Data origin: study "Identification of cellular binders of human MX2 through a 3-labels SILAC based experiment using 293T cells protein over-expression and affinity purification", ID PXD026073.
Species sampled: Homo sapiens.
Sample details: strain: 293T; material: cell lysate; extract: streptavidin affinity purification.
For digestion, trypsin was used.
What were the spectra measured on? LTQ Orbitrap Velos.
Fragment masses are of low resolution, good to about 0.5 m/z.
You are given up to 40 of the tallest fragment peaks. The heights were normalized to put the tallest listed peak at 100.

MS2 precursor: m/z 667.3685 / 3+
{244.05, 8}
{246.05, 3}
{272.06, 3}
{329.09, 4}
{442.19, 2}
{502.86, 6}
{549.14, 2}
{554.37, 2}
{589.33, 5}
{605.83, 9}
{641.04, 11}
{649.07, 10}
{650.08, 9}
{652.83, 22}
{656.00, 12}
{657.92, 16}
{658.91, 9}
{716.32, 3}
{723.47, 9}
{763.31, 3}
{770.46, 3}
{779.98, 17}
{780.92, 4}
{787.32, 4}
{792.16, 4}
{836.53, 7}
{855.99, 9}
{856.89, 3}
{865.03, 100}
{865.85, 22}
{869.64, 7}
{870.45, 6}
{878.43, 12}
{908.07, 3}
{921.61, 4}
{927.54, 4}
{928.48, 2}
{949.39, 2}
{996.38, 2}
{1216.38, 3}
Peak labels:
b2 272.06
b3 329.09
b4 442.19
y9 2+ 502.86
y5 549.14
b6 656.00
y13 2+ 723.47
y14 2+ 779.98
y7 792.16
y15 2+ 836.53
y16-H2O 2+ 855.99
y16 2+ 865.03
y17 2+ 921.61
b17 2+ 927.54
b9 996.38
y11 1216.38
Plausible peptides:
- [+57.0215]-TIGILTKPDLVDKGTEDK (confidence 0.85)
Modifications: carbamidomethylation on the N-terminus | Mass error: -0.0 ppm | Bond coverage: 11 of 17 | Protein: Interferon-induced GTP-binding protein Mx1 (MX1, P20591) | Position in protein: 242-259 | Precursor neutral mass: 1999.084 Da